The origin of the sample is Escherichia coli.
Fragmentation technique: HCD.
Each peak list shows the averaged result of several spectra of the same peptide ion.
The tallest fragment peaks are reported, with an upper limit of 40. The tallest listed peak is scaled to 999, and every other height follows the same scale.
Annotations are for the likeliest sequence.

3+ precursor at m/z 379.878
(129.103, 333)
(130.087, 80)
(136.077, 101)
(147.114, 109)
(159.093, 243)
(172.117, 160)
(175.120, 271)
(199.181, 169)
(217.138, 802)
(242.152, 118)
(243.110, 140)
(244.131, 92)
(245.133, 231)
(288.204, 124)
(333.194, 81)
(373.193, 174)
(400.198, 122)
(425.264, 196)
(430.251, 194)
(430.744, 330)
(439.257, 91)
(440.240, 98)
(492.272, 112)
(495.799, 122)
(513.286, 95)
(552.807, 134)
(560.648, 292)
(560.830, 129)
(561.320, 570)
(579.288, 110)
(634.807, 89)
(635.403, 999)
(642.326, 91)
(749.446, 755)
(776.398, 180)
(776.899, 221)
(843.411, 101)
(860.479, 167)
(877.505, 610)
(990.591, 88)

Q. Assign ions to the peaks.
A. {"635.403": "y5", "749.446": "y6", "877.505": "y7", "430.744": "y7-NH3 2+", "175.120": "y1", "425.264": "y3", "860.479": "y7-NH3", "243.110": "int. QN", "288.204": "y2", "495.799": "y8 2+", "242.152": "int. LQ", "439.257": "y7 2+", "990.591": "y8"}

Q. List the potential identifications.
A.
* M[Oxidation]LQNPIHLR	very strong, 99%

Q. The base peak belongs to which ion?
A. At m/z 635.403 the ion is y5, which denotes the last 5 residues (PIHLR), charge 1+.

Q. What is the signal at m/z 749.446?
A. The signal at m/z 749.446 is annotated y6: the last 6 residues (NPIHLR), charge 1+.

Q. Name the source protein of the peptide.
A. Uncharacterized protein YjaG (yjaG, P32680), residues 1 to 9.